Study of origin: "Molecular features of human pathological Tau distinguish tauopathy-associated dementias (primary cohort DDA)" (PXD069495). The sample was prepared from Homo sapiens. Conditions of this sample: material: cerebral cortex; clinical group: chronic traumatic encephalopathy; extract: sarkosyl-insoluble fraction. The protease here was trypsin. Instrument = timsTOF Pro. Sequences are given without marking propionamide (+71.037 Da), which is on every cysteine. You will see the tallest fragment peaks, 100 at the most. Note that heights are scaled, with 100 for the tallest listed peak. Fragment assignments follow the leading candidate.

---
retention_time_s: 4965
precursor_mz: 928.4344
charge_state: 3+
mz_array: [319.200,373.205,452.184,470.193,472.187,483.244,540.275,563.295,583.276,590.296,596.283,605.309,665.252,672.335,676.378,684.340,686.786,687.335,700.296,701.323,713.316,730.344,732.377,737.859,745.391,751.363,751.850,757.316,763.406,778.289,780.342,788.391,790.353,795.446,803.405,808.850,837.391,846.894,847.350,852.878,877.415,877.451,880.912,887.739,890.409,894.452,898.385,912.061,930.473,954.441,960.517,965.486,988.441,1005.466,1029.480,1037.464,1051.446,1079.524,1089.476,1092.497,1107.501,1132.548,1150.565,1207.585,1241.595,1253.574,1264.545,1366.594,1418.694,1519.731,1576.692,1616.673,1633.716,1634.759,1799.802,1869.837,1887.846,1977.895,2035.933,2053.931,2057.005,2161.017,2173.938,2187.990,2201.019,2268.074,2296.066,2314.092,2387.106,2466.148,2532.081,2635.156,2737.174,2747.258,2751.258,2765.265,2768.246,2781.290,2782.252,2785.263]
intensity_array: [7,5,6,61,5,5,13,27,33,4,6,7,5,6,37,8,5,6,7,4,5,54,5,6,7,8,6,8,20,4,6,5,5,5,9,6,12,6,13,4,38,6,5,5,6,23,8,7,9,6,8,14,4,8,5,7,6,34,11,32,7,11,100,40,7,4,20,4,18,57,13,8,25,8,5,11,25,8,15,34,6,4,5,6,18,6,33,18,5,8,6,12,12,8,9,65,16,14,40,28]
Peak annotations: 763.406 y7 | 1079.524 y11 | 540.275 y11²⁺ | 1150.565 y12 +A | 1207.585 y13 +G | 788.391 y17²⁺ | 665.252 b6 | 1576.692 b15 | 1633.716 b16 +G | 852.878 b17²⁺ +A | 745.391 y7-H2O | 373.205 y7-H2O²⁺ | 1132.548 y12-H2O | 2296.066 y24-NH3
Putative peptide: EEDPGHALEETPPSSGAAGSTTSTGKNR (60%)
Neutral mass: 2782.281 Da